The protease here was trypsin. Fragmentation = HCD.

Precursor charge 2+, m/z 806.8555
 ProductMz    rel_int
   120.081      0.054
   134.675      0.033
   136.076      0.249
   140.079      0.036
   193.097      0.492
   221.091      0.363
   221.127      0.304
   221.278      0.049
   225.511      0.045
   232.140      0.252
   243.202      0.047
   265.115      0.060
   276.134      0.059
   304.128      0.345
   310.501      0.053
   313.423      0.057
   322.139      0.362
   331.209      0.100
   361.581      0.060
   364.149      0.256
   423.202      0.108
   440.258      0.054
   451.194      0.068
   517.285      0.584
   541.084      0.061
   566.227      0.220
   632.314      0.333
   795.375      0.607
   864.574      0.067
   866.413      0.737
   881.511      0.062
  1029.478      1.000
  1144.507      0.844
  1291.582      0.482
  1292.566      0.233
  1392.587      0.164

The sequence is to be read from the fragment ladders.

The precursor has m/z 806.8555 and charge 2+, which gives a neutral mass of 1611.696 Da.

y ions in order from the C-terminus, measured from water plus a proton (19.018):
y2 232.140: +213.122 = a mass that would fit G + R, or N + V
y3 331.209: +99.069 = V
y4 517.285: +186.076 = W
y5 632.314: +115.029 = D
y6 795.375: +163.061 = Y
y7 866.413: +71.038 = A
y8 1029.478: +163.065 = Y
y9 1144.507: +115.029 = D
y10 1291.582: +147.075 = F
Taking the last y ion from MH+ leaves 321.12 = residues not identified by this step

b series | from N-terminus | start H+ (1.007):
b2 221.091: +220.084 = a mass that would fit G + Y
b3 322.139: +101.048 = T

The steps fix <220.084>TFDYAYDWV<213.122>, where a mass stands for residues that they leave open.

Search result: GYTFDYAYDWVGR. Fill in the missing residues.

- GY: calculated 220.085, observed 220.084
- GR: calculated 213.123, observed 213.122
The peptide's calculated mass is 1611.699 Da.

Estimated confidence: very high
Peak assignments: immonium F = 120.081, immonium Y = 136.076, a2 = 193.097, b2 = 221.091, y2 = 232.140, b3-18 = 304.128, b3 = 322.139, y3 = 331.209, internal-TFD = 364.149, b4-18 = 451.194, y4 = 517.285, b5-18 = 566.227, y5 = 632.314, y6 = 795.375, y7 = 866.413, y8 = 1029.478, y9 = 1144.507, y10 = 1291.582